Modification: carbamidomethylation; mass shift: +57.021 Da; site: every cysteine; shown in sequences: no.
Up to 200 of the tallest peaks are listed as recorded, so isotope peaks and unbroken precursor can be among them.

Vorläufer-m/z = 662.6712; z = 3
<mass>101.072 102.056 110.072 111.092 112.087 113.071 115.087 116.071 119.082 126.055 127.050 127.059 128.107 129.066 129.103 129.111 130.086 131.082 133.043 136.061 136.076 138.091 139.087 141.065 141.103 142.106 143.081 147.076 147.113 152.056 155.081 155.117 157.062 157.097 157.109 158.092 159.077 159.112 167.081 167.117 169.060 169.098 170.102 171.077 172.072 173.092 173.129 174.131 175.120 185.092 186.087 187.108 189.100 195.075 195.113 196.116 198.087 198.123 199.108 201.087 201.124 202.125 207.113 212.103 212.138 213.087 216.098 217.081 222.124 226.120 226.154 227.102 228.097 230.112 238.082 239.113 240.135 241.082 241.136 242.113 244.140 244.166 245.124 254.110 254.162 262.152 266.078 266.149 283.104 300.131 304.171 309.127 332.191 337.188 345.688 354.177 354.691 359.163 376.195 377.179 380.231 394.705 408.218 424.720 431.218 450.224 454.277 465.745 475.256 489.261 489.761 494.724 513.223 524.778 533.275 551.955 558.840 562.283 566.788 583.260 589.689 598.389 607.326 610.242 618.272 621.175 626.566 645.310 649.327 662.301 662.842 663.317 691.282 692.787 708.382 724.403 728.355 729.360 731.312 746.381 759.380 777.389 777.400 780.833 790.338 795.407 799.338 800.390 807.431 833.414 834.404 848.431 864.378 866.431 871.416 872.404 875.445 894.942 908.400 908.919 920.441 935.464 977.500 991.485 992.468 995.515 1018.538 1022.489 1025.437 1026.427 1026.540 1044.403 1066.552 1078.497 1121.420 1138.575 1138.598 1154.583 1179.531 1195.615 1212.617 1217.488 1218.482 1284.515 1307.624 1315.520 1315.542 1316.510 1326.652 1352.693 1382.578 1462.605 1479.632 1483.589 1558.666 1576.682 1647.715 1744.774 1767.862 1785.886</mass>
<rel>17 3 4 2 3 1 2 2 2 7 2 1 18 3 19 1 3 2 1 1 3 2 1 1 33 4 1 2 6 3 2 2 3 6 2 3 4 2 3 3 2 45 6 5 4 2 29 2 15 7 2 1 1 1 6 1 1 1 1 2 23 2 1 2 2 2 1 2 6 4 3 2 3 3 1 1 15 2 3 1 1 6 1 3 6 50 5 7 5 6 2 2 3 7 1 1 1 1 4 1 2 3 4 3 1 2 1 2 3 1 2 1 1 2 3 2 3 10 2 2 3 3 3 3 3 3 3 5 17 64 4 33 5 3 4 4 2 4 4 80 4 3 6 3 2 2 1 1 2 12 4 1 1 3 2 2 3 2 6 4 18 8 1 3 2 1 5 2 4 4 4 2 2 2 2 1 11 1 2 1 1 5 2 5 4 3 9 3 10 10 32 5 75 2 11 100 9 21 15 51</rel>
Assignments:
746.381: y7
1785.886: y17
262.152: y2
173.129: a2
201.124: b2
920.441: y9
649.327: y6
101.072: Q immonium
1767.862: y17-18
175.120: y1
833.414: y8
935.464: y18-17^2
645.310: y13-18^2
729.360: y7-17
1307.624: y13
376.195: y3
708.382: int(PRPQQT)
112.087: R-17 immonium
991.485: y10
158.092: y1-17
174.131: a2 iso1
524.778: b10-18^2
202.125: b2 iso1
157.109: y1-18
489.761: b9-17^2
454.277: b4
354.177: int(PQQ)
245.124: y2-17
489.261: b9-18^2
244.140: y2-18
Candidates, best first: {"VTPRPQQTSASSPSSVNSR": "near certain"}
Elemental formula: C80H136N28O31; Precursor mass error: -0.4 ppm; Backbone bonds with an ion: 11 of 18; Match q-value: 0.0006; From protein: Microtubule-associated tumor suppressor 1 (MTUS1, Q9ULD2); Species: Homo sapiens; Observed mass: 1984.992 Da

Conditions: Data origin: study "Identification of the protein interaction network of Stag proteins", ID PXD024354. The sample under study is from Homo sapiens. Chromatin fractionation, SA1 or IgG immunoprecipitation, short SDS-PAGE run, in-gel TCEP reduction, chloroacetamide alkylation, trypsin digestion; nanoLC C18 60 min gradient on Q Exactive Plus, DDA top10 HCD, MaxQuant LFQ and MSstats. Experimental condition: strain: HCT116 RAD21-mAID-mClover OsTIR1; material: chromatin-bound protein immunoprecipitate. The proteins had been digested by trypsin. The software merged each recognised isotope cluster into one peak at charge 1.